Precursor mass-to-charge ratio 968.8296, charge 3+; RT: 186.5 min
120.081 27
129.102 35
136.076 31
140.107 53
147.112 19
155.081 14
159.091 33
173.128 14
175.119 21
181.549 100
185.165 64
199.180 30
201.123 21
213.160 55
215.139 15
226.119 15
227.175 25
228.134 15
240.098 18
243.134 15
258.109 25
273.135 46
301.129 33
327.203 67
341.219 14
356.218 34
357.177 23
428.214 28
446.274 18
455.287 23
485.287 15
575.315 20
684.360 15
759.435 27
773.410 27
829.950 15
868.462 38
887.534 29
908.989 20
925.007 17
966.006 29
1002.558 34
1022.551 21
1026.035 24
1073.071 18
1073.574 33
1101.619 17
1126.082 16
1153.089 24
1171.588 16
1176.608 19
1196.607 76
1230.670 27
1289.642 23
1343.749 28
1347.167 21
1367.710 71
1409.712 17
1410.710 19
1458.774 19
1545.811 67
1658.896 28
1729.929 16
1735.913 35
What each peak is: 175.12 is y1 +R | 446.27 is y4 +LTG | 575.32 is y5 +E | 759.44 is y6 +K(prop) | 887.53 is y7 +K | 1002.56 is y8 +D | 1101.62 is y9 +V | 1230.67 is y10 +E | 1343.75 is y11 +I | 1458.77 is y12 +D | 1545.81 is y13 +S | 773.41 is y13++ | 1658.90 is y14 +I | 829.95 is y14++ | 1729.93 is y15 +A | 908.99 is y16++ +S | 966.01 is y17++ +N | 1022.55 is y18++ +L | 1073.07 is y19++ +T | 1153.09 is y20++ +C(cam) | 1196.61 is y21++ +S | 1289.64 is y22++ +W | 213.16 is b2 +LV | 327.20 is b3 +N | 185.17 is a2 | 173.13 is int(IS-CO) | 201.12 is int(IS) | 215.14 is int(TL) | 228.13 is int(LN) | 243.13 is int(IE) | 273.14 is int(NW-CO) | 301.13 is int(NW) | 159.09 is Imm-W | 1073.57 is y19++ isotope
First choice: LVNWSC(cam)TLNSAISDIEVDKK(prop)ELTGR
Reliability: strong
Calculated mass: 2903.4699 Da
Mass error: -1.0 ppm
Explained intensity: 55%
Bonds covered: 21 of 24
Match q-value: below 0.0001
Source protein: Valine--tRNA ligase (VARS1, P26640)
Residues whose order the peaks leave open: L1-V2, L22-G24

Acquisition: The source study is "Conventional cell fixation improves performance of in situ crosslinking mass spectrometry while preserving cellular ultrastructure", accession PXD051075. Species in the dataset: Escherichia coli and Homo sapiens. Conditions of this sample: strain: A549; material: cells; treatment: no fixation; dose: 1 mM labeling reagent; time: 30 min labeling; medium: Ham's F-12K with 10% FBS. The peptides result from digestion with trypsin. Instrument and fragmentation method: Orbitrap Eclipse, HCD.